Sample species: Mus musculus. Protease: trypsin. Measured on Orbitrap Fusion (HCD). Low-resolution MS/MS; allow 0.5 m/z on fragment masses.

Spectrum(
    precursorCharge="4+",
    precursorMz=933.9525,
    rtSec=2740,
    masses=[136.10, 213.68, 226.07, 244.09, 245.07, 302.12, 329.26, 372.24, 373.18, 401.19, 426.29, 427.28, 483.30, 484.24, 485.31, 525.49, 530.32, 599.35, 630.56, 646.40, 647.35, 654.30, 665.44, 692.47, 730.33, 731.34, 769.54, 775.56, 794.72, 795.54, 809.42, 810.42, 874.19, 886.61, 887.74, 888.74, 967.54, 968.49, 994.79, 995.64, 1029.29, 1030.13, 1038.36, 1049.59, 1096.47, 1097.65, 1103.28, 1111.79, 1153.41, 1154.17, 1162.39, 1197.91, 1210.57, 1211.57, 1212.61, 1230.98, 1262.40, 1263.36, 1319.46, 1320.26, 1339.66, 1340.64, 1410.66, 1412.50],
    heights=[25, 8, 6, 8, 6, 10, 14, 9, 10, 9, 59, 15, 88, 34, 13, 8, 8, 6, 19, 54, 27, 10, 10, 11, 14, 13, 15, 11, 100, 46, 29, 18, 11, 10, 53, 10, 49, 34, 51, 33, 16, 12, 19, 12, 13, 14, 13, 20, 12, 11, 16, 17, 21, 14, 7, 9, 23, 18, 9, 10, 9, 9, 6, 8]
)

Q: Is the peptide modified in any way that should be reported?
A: Yes, the following: oxidation on M16.

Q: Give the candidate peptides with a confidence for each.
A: VTFHNKGQHPLSIQPM(ox)GVSFTAENEGTYYGPPGR [0.99]

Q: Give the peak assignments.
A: Y immonium (136.10), y4²⁺ (213.68), y3 (329.26), y4 (426.29), y4 13C (427.28), y5 (483.30), y5 13C (484.24), b9²⁺ (525.49), b5 (599.35), b11²⁺ or b17³⁺ (630.56), y6 (646.40), y6 13C (647.35), b19³⁺ (692.47), b13²⁺ (730.33), b14²⁺ (794.72), y7 (809.42), y7 13C (810.42), y9 (967.54), y9 13C (968.49), b18²⁺ (994.79), b19-H2O²⁺ (1029.29), b19²⁺ (1038.36), b9 (1049.59), y10 (1096.47), b20²⁺ (1111.79), b21²⁺ (1162.39), b22²⁺ (1197.91), y11 (1210.57), y11 13C (1211.57), b23²⁺ (1262.40), b24²⁺ (1319.46), y12 (1339.66), y12 13C (1340.64), y13 (1410.66), b26²⁺ (1412.50)

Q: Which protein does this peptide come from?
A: Ceruloplasmin (Cp, Q61147), residues 462 to 495.

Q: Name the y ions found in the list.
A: y3, y4, y5, y6, y7, y9, y10, y11, y12 and y13.